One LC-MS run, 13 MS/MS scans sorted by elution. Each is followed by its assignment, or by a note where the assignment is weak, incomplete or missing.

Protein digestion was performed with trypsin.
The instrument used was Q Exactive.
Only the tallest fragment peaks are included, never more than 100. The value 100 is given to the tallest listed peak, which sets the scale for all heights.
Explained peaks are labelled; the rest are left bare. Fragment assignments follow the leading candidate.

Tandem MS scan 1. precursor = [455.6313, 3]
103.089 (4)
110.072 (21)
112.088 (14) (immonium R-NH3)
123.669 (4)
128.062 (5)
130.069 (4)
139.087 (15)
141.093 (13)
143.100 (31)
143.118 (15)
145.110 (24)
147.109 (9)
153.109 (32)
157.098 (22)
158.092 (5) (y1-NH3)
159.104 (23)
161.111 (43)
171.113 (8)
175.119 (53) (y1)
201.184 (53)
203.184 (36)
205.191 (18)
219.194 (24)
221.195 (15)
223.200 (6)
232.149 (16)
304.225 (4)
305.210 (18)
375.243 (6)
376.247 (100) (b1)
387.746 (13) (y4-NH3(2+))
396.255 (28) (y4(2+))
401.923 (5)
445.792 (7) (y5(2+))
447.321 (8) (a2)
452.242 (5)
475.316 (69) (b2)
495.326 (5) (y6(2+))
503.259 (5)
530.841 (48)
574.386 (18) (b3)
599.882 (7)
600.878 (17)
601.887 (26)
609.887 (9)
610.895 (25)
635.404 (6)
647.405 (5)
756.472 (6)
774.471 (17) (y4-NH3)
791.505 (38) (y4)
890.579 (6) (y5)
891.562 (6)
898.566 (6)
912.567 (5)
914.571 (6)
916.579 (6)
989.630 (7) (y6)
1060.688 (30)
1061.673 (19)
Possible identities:
* (itraq8)-AVVPSK(itraq8)R (possible, 45%)
Observed mass: 1363.872 Da

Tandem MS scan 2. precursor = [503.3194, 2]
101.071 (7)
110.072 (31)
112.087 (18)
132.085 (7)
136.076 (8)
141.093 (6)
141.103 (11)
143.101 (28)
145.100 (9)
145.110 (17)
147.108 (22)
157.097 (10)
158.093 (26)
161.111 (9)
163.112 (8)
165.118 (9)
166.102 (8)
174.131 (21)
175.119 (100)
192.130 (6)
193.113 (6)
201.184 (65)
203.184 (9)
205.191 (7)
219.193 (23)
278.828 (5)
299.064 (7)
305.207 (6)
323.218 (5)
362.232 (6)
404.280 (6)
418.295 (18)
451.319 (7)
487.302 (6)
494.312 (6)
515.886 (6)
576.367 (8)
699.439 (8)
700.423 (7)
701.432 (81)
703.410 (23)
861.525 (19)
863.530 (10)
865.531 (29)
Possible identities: no peptide assigned
Observed mass: 1004.624 Da

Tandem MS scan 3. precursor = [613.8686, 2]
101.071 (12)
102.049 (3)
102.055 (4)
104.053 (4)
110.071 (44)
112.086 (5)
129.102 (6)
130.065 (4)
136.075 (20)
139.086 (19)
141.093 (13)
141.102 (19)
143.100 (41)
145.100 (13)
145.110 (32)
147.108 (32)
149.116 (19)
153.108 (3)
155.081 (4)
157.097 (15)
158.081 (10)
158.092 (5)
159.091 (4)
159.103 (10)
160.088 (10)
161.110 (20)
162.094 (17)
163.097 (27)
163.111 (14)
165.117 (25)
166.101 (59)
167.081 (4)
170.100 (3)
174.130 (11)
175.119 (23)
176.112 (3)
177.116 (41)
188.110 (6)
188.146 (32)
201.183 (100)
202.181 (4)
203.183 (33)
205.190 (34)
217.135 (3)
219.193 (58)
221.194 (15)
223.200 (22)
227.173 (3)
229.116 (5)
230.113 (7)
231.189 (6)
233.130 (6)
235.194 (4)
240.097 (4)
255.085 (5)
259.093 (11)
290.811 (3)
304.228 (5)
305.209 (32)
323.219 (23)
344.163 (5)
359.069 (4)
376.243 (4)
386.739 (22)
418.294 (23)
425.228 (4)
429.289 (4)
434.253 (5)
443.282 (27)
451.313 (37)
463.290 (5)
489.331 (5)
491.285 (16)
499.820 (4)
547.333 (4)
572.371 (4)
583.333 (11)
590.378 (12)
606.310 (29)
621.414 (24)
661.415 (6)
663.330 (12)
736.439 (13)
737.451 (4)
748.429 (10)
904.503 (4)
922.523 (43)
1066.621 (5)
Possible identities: no peptide assigned
Observed mass: 1225.723 Da

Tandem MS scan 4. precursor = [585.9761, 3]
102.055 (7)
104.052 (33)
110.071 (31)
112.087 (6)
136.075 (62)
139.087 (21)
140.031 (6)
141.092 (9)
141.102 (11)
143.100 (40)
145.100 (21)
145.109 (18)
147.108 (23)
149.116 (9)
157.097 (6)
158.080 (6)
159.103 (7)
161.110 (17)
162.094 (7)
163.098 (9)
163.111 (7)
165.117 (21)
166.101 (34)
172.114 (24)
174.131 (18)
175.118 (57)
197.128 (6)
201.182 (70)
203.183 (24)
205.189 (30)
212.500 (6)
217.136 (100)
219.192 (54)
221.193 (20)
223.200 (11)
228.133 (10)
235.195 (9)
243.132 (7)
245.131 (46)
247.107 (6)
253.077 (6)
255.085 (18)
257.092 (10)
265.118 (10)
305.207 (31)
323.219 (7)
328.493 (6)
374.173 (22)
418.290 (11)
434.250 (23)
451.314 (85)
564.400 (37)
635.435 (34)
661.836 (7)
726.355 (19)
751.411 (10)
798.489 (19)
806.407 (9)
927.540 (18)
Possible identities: not identified
Observed mass: 1754.906 Da

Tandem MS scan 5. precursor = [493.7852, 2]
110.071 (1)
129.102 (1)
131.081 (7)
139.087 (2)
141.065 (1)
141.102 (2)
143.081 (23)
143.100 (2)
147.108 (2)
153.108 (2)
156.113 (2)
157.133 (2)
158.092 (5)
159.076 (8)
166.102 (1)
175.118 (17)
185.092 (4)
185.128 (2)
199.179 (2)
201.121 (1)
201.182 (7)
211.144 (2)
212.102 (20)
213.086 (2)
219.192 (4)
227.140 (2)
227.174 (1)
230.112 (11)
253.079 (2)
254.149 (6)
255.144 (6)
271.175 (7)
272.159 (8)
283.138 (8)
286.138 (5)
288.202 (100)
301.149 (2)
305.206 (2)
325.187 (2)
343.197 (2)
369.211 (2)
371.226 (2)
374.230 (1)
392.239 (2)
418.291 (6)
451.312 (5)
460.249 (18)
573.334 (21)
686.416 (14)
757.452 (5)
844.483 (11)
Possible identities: no reliable match
Observed mass: 985.556 Da

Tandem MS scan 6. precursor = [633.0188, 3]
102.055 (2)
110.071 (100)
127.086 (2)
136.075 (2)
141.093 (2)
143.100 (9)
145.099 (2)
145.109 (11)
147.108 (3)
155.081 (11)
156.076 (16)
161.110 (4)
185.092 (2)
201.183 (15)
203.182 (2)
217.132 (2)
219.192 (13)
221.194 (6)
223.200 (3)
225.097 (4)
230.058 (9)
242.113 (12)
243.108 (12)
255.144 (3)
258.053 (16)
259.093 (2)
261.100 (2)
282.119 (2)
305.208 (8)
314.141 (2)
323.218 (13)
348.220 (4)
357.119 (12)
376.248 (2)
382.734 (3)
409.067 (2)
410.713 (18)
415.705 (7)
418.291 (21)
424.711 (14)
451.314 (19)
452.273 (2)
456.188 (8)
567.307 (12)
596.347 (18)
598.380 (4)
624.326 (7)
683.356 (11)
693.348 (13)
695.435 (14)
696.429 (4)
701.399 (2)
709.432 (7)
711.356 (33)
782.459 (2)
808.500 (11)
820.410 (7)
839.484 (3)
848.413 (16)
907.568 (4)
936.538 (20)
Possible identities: not identified
Observed mass: 1896.035 Da

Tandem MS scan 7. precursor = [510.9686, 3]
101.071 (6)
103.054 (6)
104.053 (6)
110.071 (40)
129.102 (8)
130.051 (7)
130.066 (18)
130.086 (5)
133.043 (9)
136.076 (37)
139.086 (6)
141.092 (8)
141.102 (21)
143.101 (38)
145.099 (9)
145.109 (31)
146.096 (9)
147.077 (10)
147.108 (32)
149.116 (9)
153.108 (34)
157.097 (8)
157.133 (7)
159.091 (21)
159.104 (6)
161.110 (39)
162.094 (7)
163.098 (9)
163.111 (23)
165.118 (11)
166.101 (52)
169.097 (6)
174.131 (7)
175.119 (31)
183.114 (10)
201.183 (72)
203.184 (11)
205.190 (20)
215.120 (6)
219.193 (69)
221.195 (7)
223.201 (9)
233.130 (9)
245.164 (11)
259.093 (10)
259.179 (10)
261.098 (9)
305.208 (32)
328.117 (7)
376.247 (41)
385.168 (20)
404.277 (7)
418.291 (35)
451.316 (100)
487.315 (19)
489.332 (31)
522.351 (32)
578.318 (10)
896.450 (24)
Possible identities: unknown
Observed mass: 1529.884 Da

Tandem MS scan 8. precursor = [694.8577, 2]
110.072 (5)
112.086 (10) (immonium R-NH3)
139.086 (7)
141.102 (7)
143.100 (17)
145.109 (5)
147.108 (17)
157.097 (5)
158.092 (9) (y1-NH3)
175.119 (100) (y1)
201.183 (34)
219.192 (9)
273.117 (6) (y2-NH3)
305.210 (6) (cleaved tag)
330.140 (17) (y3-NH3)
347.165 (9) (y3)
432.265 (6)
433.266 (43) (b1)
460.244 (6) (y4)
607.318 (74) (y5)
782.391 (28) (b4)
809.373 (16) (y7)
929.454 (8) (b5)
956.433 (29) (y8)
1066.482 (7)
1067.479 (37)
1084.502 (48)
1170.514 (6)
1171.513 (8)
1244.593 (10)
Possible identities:
* (itraq8)-QFSDFLGDR (probable, 95%)
Observed mass: 1387.701 Da

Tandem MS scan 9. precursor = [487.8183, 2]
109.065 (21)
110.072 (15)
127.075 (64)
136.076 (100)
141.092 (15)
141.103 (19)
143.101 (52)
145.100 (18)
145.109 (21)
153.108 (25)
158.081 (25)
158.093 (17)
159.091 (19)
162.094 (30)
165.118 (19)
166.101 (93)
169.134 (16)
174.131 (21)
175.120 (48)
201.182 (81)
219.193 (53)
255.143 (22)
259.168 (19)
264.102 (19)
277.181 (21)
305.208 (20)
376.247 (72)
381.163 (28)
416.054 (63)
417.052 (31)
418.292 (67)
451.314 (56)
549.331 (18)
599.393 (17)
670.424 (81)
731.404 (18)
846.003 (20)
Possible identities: no reliable match
Observed mass: 973.622 Da

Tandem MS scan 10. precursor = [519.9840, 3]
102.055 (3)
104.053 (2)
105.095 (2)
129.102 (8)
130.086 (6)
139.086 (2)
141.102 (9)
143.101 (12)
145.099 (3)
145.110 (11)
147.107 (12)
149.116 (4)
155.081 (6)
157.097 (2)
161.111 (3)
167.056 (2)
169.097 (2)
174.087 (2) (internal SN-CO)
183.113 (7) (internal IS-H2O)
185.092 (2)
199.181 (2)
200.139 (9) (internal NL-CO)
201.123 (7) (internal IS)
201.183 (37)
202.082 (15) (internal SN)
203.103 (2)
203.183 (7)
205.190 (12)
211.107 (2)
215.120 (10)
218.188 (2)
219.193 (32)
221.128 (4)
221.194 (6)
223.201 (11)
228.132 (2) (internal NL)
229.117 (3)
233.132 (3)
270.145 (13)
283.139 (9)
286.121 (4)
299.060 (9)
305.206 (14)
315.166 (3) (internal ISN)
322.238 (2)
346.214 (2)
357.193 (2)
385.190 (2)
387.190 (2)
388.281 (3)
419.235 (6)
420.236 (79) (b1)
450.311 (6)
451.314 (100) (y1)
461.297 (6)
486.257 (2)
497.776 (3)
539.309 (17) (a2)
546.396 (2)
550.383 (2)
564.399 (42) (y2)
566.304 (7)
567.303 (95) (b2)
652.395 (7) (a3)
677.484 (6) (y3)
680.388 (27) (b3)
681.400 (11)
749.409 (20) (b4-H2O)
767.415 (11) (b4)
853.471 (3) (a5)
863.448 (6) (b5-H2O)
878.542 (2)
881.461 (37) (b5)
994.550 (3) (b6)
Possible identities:
* (itraq8)-DFISNLLK(itraq8) (probable, 95%)
Observed mass: 1556.930 Da

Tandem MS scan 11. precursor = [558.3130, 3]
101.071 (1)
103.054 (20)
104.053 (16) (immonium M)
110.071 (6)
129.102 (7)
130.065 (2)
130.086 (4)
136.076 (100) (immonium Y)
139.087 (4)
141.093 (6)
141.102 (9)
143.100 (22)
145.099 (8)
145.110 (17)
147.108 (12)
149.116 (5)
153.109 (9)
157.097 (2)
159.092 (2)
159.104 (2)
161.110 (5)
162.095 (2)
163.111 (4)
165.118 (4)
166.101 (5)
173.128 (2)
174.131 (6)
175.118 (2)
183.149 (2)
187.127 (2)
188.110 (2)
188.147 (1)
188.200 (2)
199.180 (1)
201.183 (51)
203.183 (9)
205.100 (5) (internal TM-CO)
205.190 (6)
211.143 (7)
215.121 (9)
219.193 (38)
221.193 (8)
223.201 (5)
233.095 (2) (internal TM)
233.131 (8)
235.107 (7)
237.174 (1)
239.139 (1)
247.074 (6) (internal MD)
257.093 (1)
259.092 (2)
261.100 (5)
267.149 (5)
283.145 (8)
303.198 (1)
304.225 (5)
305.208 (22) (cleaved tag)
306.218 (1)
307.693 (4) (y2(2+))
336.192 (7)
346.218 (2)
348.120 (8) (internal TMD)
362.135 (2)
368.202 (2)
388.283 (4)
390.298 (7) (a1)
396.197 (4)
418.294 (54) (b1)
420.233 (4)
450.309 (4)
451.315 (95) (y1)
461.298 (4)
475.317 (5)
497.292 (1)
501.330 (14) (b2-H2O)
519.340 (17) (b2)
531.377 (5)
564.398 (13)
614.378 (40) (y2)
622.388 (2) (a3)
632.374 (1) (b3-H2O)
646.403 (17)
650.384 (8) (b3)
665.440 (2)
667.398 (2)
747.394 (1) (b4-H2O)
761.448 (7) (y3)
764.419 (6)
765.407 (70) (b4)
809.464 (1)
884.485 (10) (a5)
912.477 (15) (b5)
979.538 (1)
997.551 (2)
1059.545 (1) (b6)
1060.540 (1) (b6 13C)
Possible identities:
* (itraq8)-LTMDFFYK(itraq8) (probable, 90%)
Observed mass: 1671.917 Da

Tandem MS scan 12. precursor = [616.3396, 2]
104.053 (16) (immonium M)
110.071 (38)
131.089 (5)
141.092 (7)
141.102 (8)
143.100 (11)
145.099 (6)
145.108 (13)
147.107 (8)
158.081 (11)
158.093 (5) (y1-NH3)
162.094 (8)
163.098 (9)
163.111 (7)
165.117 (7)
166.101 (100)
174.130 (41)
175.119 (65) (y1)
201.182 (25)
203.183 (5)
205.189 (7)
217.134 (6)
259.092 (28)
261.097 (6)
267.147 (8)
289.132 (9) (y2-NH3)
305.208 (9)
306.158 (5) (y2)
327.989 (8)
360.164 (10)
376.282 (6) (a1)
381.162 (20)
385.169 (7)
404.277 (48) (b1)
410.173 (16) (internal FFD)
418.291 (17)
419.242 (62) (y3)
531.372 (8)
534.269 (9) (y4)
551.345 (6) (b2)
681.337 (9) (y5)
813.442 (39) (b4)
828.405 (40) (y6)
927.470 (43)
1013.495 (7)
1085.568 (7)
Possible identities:
* (itraq8)-VFFDLMR (probable, 95%)
Observed mass: 1230.665 Da

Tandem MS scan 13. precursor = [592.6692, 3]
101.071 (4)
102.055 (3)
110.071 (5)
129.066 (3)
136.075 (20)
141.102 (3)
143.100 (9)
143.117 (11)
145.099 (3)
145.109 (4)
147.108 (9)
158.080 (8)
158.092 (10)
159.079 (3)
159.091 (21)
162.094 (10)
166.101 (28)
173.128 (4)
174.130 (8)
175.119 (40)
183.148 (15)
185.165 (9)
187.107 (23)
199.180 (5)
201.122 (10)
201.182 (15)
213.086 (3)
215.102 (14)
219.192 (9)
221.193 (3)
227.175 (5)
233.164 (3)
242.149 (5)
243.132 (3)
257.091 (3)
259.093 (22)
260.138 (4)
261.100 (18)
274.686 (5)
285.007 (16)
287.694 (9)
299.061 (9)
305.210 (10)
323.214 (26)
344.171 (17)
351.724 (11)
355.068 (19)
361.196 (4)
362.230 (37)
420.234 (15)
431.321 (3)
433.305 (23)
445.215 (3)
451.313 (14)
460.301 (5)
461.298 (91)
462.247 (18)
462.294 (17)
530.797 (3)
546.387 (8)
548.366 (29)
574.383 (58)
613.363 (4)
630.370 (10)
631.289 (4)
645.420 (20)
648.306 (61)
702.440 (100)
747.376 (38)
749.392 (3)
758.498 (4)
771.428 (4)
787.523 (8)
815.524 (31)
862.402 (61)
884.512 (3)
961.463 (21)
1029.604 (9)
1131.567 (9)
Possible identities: no peptide assigned
Observed mass: 1774.986 Da